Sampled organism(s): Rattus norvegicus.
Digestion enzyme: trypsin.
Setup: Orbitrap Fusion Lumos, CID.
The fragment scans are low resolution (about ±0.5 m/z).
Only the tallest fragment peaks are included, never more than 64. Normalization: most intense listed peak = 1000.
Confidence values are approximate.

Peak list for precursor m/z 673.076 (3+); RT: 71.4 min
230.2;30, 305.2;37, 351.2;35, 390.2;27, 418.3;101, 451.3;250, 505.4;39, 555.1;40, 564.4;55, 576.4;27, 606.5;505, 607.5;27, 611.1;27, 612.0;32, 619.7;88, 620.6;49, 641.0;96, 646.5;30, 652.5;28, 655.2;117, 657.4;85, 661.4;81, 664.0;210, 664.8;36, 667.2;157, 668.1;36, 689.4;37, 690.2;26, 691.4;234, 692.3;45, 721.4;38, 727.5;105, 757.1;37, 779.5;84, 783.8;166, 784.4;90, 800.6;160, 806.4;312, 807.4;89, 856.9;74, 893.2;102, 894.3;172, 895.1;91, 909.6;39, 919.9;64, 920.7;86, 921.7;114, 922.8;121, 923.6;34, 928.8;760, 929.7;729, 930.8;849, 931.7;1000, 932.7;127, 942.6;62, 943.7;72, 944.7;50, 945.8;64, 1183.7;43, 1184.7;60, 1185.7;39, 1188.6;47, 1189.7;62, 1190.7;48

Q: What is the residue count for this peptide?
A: A total of 10 residues.

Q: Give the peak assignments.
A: 451.3 y1 +K[TMTpro], 564.4 y2 +I, 779.5 y4 +TN, 606.5 y5^2 +K[TMTpro], 664.0 y6^2 +D, 721.4 y7^2 +D, 757.1 y8^2 +A, 800.6 y9^2 +S, 418.3 b1 +[TMTpro]-L, 505.4 b2 +S, 576.4 b3 +A, 691.4 b4 +D, 806.4 b5 +D, 619.7 b6^2 +K[TMTpro], 727.5 b8^2 +TN, 783.8 b9^2 +I, 661.4 y3-NH3 or b7-H2O^2, 667.2 parent-H2O^3, 692.3 b4 iso1, 807.4 b5 iso1

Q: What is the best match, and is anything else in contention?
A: [TMTpro]-LSADDK[TMTpro]TNIK[TMTpro]
Conf.: firm

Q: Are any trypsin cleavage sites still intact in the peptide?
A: 1, on the C-terminal side of K6.